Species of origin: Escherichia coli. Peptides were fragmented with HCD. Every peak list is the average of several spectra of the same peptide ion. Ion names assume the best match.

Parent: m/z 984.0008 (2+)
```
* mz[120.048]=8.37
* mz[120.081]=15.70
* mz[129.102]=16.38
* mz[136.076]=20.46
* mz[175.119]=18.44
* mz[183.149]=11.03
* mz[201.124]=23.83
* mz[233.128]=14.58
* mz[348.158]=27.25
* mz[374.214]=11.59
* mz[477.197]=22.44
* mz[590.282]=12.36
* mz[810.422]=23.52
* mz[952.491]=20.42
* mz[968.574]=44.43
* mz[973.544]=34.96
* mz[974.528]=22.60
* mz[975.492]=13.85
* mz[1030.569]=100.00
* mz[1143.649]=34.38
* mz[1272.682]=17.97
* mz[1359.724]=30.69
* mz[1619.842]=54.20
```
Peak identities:
m/z 1030.569: y9
m/z 1619.842: y14
m/z 973.544: y8
m/z 1143.649: y10
m/z 1359.724: y12
m/z 348.158: b3
m/z 201.124: b2
m/z 810.422: y14 2+
m/z 477.197: internal-PYSE
m/z 136.076: imm. Y
m/z 175.119: y1
m/z 1272.682: y11
m/z 120.081: imm. F
m/z 975.492: precursor-NH3 2+
m/z 590.282: internal-PYSEI
m/z 374.214: y3
Best candidate: SLM[Oxidation]PYSEIGPFELLQAR, confident
Chemical formula: C89H139N21O27S
Theoretical neutral mass: 1965.9870 Da
Share of listed intensity explained: 77%
Residues whose order the peaks leave open: S1-L2, P4-Y5, P10-L14, Q15-A16